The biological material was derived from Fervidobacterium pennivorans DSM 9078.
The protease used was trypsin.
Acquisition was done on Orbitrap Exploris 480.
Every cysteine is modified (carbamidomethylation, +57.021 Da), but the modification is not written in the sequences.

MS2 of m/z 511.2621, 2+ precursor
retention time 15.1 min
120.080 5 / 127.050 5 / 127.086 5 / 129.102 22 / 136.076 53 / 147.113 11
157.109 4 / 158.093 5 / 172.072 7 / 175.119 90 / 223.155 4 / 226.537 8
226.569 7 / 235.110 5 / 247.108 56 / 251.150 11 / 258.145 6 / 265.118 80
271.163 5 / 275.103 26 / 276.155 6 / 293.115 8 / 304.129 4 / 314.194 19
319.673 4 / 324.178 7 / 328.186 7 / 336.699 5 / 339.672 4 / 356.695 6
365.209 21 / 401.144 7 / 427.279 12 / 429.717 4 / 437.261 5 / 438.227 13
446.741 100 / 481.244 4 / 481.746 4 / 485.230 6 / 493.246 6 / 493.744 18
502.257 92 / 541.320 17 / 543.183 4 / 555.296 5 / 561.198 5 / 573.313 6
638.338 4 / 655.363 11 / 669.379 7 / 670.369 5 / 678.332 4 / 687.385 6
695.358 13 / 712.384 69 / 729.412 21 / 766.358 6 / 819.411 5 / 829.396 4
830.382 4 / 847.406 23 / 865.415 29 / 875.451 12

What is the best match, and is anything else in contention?
1) EYGNNIRR (confident)

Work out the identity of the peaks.
136.076 imm Y, 157.109 y(1)-H2O, 158.093 y(1)-NH3, 172.072 int(GN), 175.119 y(1), 265.118 a(2), 271.163 y(4)-NH3++, 275.103 b(2)-H2O, 293.115 b(2), 314.194 y(2)-NH3, 328.186 y(5)-NH3++, 336.699 y(5)++, 356.695 y(6)-NH3++, 365.209 y(6)++, 427.279 y(3)-NH3, 438.227 y(7)-NH3++, 446.741 y(7)++, 502.257 precursor-H2O++, 541.320 y(4)-NH3, 561.198 b(5)-NH3, 655.363 y(5)-NH3, 712.384 y(6)-NH3, 729.412 y(6), 819.411 a(7), 829.396 b(7)-H2O, 830.382 b(7)-NH3, 847.406 b(7), 875.451 y(7)-NH3

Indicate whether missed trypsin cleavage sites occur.
The enzyme failed to cut after R7, giving a count of 1.

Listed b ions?
b2 and b7.

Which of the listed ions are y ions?
y1, y5, y6 and y7.

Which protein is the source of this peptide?
Urocanate hydratase (hutU, H9UEG2), residues 315 to 322.